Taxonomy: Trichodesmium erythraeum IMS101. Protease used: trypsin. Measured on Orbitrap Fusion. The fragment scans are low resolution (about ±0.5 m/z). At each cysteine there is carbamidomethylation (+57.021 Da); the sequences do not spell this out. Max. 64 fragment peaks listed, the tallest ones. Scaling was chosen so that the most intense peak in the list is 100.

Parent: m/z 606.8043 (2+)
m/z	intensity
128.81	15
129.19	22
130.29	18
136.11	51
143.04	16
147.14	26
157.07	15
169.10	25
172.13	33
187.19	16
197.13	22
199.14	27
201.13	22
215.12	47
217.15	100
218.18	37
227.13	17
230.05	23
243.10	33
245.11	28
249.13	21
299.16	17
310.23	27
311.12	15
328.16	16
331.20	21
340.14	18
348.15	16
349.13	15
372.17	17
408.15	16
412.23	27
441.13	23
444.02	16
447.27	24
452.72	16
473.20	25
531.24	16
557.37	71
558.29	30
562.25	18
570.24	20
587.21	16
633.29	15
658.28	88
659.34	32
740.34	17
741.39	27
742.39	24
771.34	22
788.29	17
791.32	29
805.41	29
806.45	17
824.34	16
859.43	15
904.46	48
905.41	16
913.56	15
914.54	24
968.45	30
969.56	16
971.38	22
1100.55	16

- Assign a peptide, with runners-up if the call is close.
  MLYM(ox)TPEIAK
Confidence: secure
Not ruled out: none

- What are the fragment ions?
  - 217.15: a2
- 658.28: y6
- 557.37: y5
- 136.11: imm(Y)
- 218.18: y2
- 659.34: y6 iso1
- 558.29: y5 iso1
- 968.45: y8
- 805.41: y7
- 245.11: b2
- 147.14: y1
- 129.19: y1-H2O
- 201.13: y2-NH3
- 331.20: y3
- 227.13: b2-H2O
- 806.45: y7 iso1
- 408.15: b3
- 969.56: y8 iso1

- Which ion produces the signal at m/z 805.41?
  The identity of the m/z 805.41 peak is y7: the last 7 residues (MTPEIAK), charge 1+.